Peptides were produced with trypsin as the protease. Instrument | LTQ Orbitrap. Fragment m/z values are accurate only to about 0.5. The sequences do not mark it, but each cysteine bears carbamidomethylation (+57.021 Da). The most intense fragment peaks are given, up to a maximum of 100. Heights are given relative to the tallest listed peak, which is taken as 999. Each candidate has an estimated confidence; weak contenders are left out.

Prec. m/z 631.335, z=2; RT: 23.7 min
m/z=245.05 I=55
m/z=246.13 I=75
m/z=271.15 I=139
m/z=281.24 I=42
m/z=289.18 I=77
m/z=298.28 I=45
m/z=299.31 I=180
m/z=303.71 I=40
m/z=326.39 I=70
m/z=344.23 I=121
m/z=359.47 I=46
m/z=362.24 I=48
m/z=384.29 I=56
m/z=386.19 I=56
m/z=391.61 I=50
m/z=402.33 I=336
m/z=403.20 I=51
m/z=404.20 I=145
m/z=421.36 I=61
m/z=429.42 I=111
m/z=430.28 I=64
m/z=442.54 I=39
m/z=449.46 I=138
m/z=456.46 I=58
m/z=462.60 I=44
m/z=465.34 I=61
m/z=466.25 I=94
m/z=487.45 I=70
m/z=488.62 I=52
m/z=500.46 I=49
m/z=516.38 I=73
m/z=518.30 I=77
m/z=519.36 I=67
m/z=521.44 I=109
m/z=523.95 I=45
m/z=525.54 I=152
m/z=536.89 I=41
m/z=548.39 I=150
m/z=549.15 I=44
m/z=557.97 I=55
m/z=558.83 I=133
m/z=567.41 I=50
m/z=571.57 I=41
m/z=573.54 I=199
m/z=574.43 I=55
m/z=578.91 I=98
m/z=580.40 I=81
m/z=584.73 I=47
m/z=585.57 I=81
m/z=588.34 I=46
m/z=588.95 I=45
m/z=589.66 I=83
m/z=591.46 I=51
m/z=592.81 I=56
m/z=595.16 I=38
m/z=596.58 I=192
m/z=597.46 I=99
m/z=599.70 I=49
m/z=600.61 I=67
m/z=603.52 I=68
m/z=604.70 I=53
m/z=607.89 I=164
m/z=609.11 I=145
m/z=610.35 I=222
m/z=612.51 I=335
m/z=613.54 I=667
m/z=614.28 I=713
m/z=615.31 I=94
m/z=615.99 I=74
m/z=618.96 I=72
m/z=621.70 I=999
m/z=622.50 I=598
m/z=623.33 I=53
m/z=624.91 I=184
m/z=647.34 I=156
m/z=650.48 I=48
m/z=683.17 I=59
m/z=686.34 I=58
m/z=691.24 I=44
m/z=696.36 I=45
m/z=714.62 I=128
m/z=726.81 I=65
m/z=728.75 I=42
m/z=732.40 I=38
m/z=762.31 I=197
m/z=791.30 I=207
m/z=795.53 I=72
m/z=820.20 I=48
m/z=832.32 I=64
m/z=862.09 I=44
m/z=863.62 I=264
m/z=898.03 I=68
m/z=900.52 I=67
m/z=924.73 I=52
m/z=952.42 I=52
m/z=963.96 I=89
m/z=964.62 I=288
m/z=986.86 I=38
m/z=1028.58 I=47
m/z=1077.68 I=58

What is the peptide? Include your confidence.
* SPITTDVVSGASK (very high)

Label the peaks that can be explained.
m/z 298.28: b3
m/z 344.23: y4-18
m/z 362.24: y4
m/z 449.46: y5
m/z 500.46: b5
m/z 548.39: y6
m/z 647.34: y7
m/z 714.62: b7
m/z 762.31: y8
m/z 795.53: b8-18
m/z 863.62: y9
m/z 900.52: b9
m/z 964.62: y10
m/z 1028.58: b11
m/z 1077.68: y11

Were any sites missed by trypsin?
No site was missed.